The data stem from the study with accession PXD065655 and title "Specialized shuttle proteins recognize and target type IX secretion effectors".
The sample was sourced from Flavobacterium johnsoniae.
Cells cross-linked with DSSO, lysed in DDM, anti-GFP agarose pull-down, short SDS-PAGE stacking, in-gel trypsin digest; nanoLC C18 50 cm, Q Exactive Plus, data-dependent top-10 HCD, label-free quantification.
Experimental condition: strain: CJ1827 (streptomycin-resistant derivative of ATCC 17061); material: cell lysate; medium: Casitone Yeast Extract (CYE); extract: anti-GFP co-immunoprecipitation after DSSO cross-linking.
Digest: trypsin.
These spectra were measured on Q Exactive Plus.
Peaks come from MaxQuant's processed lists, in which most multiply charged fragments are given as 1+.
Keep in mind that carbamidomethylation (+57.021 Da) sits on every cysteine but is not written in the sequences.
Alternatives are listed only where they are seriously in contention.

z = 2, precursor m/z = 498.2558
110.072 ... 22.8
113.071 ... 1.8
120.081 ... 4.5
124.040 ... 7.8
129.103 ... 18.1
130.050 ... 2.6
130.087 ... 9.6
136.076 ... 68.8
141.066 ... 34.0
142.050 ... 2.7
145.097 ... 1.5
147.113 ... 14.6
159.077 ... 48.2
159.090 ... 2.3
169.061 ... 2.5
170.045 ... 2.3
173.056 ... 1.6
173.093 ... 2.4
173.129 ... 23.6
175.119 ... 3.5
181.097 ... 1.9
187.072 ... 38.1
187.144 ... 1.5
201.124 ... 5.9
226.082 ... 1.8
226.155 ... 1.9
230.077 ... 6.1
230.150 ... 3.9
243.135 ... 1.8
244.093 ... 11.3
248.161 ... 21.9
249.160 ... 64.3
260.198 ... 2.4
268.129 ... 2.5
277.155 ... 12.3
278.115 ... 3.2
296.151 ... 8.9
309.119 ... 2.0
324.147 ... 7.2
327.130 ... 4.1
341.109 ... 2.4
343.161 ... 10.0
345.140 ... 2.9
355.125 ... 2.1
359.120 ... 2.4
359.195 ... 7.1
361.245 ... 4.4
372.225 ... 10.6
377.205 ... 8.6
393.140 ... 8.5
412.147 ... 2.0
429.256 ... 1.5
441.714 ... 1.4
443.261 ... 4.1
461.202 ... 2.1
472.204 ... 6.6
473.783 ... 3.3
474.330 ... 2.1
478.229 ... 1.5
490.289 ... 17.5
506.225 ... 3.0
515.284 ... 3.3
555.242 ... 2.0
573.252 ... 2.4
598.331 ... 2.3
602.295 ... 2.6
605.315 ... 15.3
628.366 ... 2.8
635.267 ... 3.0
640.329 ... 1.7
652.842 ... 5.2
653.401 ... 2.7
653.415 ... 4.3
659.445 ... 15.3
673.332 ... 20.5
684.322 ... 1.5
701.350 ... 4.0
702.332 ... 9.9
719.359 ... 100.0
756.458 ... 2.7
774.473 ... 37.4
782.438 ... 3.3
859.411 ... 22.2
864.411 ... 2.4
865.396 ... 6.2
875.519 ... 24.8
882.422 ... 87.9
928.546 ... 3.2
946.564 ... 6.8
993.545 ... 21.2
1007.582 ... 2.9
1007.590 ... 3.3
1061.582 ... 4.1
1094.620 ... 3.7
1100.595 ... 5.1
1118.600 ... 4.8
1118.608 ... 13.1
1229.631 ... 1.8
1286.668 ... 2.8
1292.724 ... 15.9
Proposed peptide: IYNDLETK
Estimated confidence: 0.99
Elemental formula: C44H70N10O16 | Matched intensity: 49% | Backbone bonds with an ion: 7 of 7 | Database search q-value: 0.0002 | Measured neutral mass: 994.497 Da
Annotation:
m/z 129.103: y1-H2O
m/z 130.087: y1-NH3
m/z 136.076: imm. Y
m/z 147.113: y1
m/z 230.077: int ND
m/z 230.150: y2-H2O
m/z 243.135: int LE
m/z 248.161: y2
m/z 249.160: a2
m/z 277.155: b2
m/z 278.115: int YN
m/z 343.161: int NDL
m/z 359.195: y3-H2O
m/z 377.205: y3
m/z 393.140: int YND
m/z 441.714: y7++
m/z 472.204: int NDLE
m/z 478.229: a4
m/z 490.289: y4
m/z 506.225: b4
m/z 605.315: y5
m/z 701.350: y6-H2O
m/z 702.332: y6-NH3
m/z 719.359: y6
m/z 864.411: y7-H2O
m/z 865.396: y7-NH3
m/z 882.422: y7